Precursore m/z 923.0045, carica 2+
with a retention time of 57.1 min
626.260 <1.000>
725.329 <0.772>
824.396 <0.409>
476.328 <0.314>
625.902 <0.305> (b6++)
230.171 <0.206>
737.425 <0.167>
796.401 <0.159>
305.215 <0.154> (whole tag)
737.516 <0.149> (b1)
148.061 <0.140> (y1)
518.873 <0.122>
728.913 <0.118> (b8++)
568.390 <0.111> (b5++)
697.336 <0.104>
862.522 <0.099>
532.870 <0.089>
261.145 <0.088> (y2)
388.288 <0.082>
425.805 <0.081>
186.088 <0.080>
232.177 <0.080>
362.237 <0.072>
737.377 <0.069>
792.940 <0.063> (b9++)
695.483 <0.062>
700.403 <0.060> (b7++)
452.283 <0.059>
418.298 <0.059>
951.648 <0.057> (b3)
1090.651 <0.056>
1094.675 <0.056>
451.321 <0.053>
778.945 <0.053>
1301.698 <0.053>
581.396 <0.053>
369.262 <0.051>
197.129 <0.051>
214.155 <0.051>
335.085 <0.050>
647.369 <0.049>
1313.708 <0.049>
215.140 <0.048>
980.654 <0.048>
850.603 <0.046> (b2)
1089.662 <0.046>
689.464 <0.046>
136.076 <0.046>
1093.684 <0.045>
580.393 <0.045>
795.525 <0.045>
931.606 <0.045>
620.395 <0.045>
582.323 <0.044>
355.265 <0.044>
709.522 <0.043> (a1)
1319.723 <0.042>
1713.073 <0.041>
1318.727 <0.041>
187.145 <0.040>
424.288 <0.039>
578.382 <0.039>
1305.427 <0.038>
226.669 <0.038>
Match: (tmtpro)-K(tmtpro)ITIADC(mmts)GQLE (0.99)
Monoisotopic mass: 1844.0033 Da; Precursor error: -4.8 ppm; Share of listed intensity explained: 19%; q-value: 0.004

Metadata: The material is from Homo sapiens. Conditions of this sample: strain: LNCaP; material: nuclear lysate. Proteolysis was carried out with trypsin. Spectra from Orbitrap Exploris 480, fragmentation method HCD.